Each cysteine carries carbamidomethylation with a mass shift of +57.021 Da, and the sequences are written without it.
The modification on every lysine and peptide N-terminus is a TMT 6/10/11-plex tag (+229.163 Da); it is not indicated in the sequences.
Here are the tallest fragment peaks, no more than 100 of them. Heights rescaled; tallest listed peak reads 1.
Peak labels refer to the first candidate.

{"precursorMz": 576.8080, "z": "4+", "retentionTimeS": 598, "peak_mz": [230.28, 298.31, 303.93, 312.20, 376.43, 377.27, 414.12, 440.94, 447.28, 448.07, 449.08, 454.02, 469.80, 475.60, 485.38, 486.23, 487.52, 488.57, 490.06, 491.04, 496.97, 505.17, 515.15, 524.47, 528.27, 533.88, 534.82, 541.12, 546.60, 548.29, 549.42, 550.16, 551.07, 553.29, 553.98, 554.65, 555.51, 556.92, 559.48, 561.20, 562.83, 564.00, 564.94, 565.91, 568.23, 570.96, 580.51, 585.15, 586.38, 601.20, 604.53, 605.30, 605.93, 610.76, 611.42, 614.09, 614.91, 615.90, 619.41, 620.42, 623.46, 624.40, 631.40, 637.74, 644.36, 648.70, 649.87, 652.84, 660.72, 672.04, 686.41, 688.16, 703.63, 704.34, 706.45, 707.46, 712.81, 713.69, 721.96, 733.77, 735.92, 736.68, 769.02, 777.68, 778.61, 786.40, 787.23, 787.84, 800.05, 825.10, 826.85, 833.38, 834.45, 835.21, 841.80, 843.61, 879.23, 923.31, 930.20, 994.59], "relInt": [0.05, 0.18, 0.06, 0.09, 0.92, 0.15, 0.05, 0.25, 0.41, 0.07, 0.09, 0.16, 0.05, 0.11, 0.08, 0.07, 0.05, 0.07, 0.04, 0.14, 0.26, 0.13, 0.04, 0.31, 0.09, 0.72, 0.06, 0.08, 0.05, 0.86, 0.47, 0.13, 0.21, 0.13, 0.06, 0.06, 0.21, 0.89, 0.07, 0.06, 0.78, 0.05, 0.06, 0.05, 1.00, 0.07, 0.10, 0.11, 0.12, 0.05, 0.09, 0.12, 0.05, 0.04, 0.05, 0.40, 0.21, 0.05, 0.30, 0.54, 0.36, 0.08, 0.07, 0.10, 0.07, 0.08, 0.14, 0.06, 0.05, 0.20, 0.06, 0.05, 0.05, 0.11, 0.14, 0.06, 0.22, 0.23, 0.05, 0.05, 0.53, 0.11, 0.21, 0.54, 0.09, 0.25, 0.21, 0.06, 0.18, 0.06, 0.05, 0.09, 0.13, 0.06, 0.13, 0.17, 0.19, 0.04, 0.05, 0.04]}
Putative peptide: no peptide assigned
Measured neutral mass: 2303.203 Da

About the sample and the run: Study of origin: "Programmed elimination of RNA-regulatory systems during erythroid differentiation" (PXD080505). The study covers Homo sapiens and Mus musculus. Sorted reticulocytes lysed in urea, reduced/alkylated, chloroform-methanol precipitated, Trypsin/LysC digested, TMT labeled, pooled, basic pH reversed-phase fractionated (12 fractions), nanoLC on Accucore C18, Orbitrap Lumos/Ascend with FAIMS in SPS-MS3 mode. Recorded for this sample: material: sorted blood reticulocytes; method: TMT multiplexed, SPS-MS3 with FAIMS; fraction: BPRP fraction 10. Proteolysis: trypsin. Method used for fragmentation: CID. Low-resolution MS/MS; allow 0.5 m/z on fragment masses.